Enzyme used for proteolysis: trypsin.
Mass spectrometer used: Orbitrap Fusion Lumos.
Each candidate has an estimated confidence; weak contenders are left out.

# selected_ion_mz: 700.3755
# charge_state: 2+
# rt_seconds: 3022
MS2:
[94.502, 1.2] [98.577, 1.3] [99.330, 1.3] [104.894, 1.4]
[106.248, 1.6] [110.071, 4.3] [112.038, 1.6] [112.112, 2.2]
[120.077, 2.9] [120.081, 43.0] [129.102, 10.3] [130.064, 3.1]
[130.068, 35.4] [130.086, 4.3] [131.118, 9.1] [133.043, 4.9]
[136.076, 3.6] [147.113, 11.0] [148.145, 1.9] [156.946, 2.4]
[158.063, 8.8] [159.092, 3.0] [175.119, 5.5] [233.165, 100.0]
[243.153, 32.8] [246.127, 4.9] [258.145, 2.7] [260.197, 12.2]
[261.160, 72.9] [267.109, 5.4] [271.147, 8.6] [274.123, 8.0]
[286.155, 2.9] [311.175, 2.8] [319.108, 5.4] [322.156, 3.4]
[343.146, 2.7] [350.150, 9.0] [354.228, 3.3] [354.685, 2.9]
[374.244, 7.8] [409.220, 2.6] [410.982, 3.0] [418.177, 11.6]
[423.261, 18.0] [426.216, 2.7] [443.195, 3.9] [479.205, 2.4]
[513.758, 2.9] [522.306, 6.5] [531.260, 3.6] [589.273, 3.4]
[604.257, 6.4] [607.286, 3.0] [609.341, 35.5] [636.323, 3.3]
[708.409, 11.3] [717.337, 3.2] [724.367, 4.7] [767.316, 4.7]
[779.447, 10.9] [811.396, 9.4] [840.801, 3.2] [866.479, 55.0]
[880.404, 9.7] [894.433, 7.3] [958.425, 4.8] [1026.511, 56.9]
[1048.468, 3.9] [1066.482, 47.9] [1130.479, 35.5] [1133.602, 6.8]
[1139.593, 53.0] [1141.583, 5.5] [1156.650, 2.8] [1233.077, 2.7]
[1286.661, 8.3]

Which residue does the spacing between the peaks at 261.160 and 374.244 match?
The residue mass of leucine or isoleucine (L/I) is 113.084, which matches the gap of 113.084.

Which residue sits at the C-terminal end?
Lysine, i.e. K.

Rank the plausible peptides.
{"LFLC(+57.02)SAVWYLK": "99%"}

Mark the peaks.
a2 = 233.165; b2 = 261.160; y8 = 1026.511; y7 = 866.479; y9 = 1139.593; immonium F = 120.081; y4 = 609.341; b2-H2O = 243.153; y3 = 423.261; y2 = 260.197; internal C(+57.02)SAV = 418.177; y5 = 708.409; y1 = 147.113; y6 = 779.447; y1-H2O = 129.102; internal WY = 350.150; y10 = 1286.661; internal LC(+57.02) = 274.123; b3 = 374.244; internal C(+57.02)SA = 319.108; internal LC(+57.02)-CO = 246.127; immonium C(cam) = 133.043; y1-NH3 = 130.086; immonium Y = 136.076; internal WY-CO = 322.156; immonium W = 159.092; y8^2+ = 513.758; internal VW = 286.155; internal SAV = 258.145